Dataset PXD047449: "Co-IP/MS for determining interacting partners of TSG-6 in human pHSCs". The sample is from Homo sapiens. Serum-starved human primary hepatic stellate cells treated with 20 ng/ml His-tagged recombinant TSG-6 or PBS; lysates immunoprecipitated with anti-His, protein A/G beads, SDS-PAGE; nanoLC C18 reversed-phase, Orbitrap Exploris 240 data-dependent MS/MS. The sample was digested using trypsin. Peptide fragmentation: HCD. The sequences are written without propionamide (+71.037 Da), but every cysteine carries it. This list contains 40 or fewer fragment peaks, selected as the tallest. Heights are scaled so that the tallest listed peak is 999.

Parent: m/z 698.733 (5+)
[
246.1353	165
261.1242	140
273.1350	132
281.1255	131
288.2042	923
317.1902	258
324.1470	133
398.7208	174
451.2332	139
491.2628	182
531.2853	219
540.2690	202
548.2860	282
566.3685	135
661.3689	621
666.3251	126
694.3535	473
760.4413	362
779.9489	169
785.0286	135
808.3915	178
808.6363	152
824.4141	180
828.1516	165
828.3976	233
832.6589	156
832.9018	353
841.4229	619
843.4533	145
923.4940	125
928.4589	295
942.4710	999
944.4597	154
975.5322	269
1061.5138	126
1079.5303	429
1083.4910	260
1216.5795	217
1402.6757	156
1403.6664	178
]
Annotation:
288.2042  y2
531.2853  y4
694.3535  y5
841.4229  y6
942.4710  y7
1079.5303  y8
540.2690  y8++
1216.5795  y9
1402.6757  y10
1083.4910  y16++
261.1242  b2
923.4940  b8
1061.5138  y8-H2O
324.1470  internal-WH
Ranked matches: {"YPIEHGIITNWDDM[Dioxidation]EKIWHHTFYNELR": "speculative, 30%", "other": "fair, 70%"}
Observed mass: 3488.629 Da